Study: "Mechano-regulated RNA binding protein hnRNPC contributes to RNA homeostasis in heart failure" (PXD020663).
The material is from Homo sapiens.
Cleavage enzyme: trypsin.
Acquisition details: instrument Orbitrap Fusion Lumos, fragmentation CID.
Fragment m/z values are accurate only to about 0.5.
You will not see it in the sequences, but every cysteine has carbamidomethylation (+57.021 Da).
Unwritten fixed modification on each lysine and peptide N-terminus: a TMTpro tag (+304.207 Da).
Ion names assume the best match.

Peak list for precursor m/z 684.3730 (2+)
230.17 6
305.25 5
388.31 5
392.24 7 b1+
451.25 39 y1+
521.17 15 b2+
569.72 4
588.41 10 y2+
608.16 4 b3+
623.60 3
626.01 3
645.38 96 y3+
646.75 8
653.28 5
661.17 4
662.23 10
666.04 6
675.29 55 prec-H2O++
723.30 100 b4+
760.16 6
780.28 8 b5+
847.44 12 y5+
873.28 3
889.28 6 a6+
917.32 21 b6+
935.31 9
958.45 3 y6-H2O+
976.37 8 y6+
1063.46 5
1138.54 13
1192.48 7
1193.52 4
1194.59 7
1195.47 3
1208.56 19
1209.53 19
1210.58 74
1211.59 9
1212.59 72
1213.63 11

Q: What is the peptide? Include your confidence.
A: SESDGHK
Est. probability: 99%

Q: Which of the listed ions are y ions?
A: y1, y2, y3, y5 and y6.

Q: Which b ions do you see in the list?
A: b1, b2, b3, b4, b5 and b6.

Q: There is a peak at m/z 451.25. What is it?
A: For m/z 451.25, the assignment is y1+: the last residue (K), charge 1+.